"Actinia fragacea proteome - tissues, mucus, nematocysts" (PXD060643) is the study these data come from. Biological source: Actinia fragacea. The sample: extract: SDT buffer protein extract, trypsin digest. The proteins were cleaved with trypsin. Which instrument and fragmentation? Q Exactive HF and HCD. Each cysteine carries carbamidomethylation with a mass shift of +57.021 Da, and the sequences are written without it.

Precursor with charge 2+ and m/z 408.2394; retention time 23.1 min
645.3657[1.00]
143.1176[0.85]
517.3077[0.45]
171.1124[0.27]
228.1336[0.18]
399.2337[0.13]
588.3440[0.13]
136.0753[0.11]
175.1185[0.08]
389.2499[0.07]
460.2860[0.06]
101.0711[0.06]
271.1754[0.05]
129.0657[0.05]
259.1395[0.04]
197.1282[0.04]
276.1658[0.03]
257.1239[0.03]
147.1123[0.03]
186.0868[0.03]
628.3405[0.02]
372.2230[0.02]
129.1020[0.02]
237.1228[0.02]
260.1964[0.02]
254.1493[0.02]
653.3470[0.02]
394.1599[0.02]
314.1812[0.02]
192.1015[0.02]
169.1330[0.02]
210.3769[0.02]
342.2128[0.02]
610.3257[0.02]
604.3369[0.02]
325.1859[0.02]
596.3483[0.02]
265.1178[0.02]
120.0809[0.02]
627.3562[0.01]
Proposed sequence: GLGAGALTR
Match confidence: secure, 99%
Alternatives: -
Molecular formula: C34H62N12O11 | Matched intensity: 87% | Cleavages seen: 7 of 8 | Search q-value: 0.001 | Neutral mass: 814.464 Da | Order not shown by the fragments: G1-L2
Explained peaks:
m/z 175.1185: y1
m/z 276.1658: y2
m/z 389.2499: y3
m/z 460.2860: y4
m/z 517.3077: y5
m/z 588.3440: y6
m/z 645.3657: y7
m/z 171.1124: b2
m/z 228.1336: b3
m/z 259.1395: y2-NH3
m/z 372.2230: y3-NH3
m/z 627.3562: y7-H2O
m/z 628.3405: y7-NH3
m/z 314.1812: y7-H2O 2+
m/z 143.1176: a2
m/z 399.2337: prec-H2O 2+
m/z 101.0711: internal GA-CO
m/z 129.0657: internal GA
m/z 186.0868: internal GAG
m/z 257.1239: internal GAGA